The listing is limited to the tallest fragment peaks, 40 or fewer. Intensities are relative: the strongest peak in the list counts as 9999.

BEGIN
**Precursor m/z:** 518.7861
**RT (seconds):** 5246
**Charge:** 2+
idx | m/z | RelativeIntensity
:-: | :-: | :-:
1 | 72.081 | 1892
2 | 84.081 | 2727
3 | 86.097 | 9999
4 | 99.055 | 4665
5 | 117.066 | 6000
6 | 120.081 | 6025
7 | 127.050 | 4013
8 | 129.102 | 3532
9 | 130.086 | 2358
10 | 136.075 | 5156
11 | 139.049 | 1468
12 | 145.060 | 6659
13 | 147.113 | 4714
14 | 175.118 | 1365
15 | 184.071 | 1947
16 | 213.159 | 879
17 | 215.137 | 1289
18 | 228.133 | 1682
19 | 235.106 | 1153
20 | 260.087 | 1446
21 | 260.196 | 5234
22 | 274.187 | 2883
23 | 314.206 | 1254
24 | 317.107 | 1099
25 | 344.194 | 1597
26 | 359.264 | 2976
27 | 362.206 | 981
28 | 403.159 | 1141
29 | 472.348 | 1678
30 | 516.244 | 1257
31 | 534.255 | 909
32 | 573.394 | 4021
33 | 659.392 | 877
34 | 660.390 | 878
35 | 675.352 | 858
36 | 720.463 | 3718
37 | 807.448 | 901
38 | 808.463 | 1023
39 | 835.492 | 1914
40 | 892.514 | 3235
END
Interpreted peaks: {"y1": 147.11, "y2": 260.20, "y3": 359.26, "y4": 472.35, "y5": 573.39, "y6": 720.46, "y7": 835.49, "y8": 892.51, "b2": 145.06, "b4": 317.11, "y1-H2O": 129.10, "y1-NH3": 130.09, "b2-H2O": 127.05, "b3-H2O": 184.07, "a2": 117.07, "int LV": 213.16, "int TL": 215.14, "int SGD": 260.09, "int TLV": 314.21, "int FTL-H2O": 344.19, "int FTL": 362.21, "immonium V": 72.08, "immonium K-NH3": 84.08, "immonium L/I": 86.10, "immonium F": 120.08}
Assignment: GSGDFTLVLK [secure, 99%]
Modified residues: none | Molecular formula: C47H77N11O15 | Cleavages seen: 8 of 9

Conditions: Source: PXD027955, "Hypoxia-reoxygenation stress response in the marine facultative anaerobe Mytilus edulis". Sampled organism(s): Mytilus edulis. Sample conditions: material: digestive gland mitochondria; extract: phosphoprotein enrichment; treatment: normoxic control. Proteins were proteolysed with trypsin. Spectra from Q Exactive.